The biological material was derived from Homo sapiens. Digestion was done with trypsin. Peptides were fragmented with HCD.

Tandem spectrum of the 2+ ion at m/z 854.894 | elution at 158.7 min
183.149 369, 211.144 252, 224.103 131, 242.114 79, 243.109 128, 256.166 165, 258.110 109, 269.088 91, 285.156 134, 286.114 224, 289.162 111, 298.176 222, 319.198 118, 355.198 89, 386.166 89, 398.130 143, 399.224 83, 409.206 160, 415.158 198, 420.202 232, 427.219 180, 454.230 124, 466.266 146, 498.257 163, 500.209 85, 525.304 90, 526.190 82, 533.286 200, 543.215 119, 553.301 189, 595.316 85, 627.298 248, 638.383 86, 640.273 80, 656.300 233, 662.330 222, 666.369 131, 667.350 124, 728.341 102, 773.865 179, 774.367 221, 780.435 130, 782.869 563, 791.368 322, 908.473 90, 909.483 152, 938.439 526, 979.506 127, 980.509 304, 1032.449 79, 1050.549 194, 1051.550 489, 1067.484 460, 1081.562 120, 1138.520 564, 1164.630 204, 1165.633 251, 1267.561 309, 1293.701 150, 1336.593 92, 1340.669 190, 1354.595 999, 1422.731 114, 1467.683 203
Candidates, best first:
1) (+43.01)-TPLSEAEFEEIMNR (confident)
Elemental formula: C72H113N19O27S
Monoisotopic mass: 1707.7774 Da
Cleavages seen: 12 of 13
Species: Homo sapiens
Order not shown by the fragments: N13-R14
Annotated peaks:
183.149 369 int(PL-28), 211.144 252 int(PL), 224.103 131 b2-18, 242.114 79 b2, 243.109 128 ?, 256.166 165 ?, 258.110 109 ?, 269.088 91 ?, 285.156 134 ?, 286.114 224 ?, 289.162 111 y2, 298.176 222 int(PLS), 319.198 118 ?, 355.198 89 b3, 386.166 89 ?, 398.130 143 ?, 399.224 83 ?, 409.206 160 ?, 415.158 198 ?, 420.202 232 y3, 427.219 180 int(PLSE), 454.230 124 ?, 466.266 146 ?, 498.257 163 int(PLSEA), 500.209 85 ?, 525.304 90 ?, 526.190 82 ?, 533.286 200 y4, 543.215 119 ?, 553.301 189 ?, 595.316 85 ?, 627.298 248 int(PLSEAE), 638.383 86 ?, 640.273 80 ?, 656.300 233 ?, 662.330 222 y5, 666.369 131 ?, 667.350 124 ?, 728.341 102 ?, 773.865 179 y13-18(2+), 774.367 221 y13-18(2+) iso1, 780.435 130 ?, 782.869 563 y13(2+), 791.368 322 y6, 908.473 90 ?, 909.483 152 ?, 938.439 526 y7, 979.506 127 ?, 980.509 304 ?, 1032.449 79 ?, 1050.549 194 ?, 1051.550 489 ?, 1067.484 460 y8, 1081.562 120 ?, 1138.520 564 y9, 1164.630 204 ?, 1165.633 251 ?, 1267.561 309 y10, 1293.701 150 ?, 1336.593 92 y11-18, 1340.669 190 ?, 1354.595 999 y11, 1422.731 114 ?, 1467.683 203 y12